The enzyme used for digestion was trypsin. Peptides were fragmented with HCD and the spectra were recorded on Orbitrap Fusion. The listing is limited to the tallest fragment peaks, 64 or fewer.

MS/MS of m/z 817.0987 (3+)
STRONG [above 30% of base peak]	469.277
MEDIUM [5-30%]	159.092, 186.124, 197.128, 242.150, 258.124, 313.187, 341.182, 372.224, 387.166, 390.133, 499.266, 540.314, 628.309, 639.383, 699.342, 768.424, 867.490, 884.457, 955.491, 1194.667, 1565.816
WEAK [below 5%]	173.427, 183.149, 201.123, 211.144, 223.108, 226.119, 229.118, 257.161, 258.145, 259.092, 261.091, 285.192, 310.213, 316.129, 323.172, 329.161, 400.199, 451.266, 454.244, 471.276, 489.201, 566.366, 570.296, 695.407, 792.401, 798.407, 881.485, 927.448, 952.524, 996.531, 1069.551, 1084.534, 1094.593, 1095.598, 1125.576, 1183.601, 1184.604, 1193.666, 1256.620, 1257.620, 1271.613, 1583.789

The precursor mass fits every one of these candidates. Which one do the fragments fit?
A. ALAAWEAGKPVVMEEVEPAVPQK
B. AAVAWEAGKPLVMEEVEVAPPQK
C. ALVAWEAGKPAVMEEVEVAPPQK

AAVAWEAGKPLVMEEVEVAPPQK, candidate B.

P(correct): 99%
Fragment ions:
| m/z | ion |
|---|---|
| 159.092 | imm(W) |
| 183.149 | internal-PL-CO |
| 186.124 | internal-GK |
| 201.123 | internal-EV-CO |
| 211.144 | internal-PL |
| 226.119 | internal-PQ |
| 229.118 | internal-EV |
| 242.150 | b3 |
| 257.161 | y2-H2O |
| 258.124 | internal-AW |
| 258.145 | y2-NH3 |
| 259.092 | internal-EE |
| 261.091 | internal-ME |
| 285.192 | a4 |
| 310.213 | internal-PLV |
| 313.187 | b4 |
| 316.129 | internal-WE |
| 323.172 | internal-PPQ |
| 372.224 | y3 |
| 387.166 | internal-AWE |
| 390.133 | internal-MEE |
| 451.266 | y4-H2O |
| 469.277 | y4 |
| 489.201 | internal-VMEE |
| 499.266 | b5 |
| 540.314 | y5 |
| 570.296 | internal-PLVME |
| 628.309 | b6 |
| 639.383 | y6 |
| 699.342 | b7 |
| 768.424 | y7 |
| 867.490 | y8 |
| 884.457 | b9 |
| 955.491 | b18(2+) |
| 996.531 | y9 |
| 1094.593 | b11 |
| 1095.598 | b11 13C |
| 1125.576 | y10 |
| 1193.666 | b12 |
| 1194.667 | b12 13C |
| 1256.620 | y11 |
| 1257.620 | y11 13C |
| 1565.816 | y14 |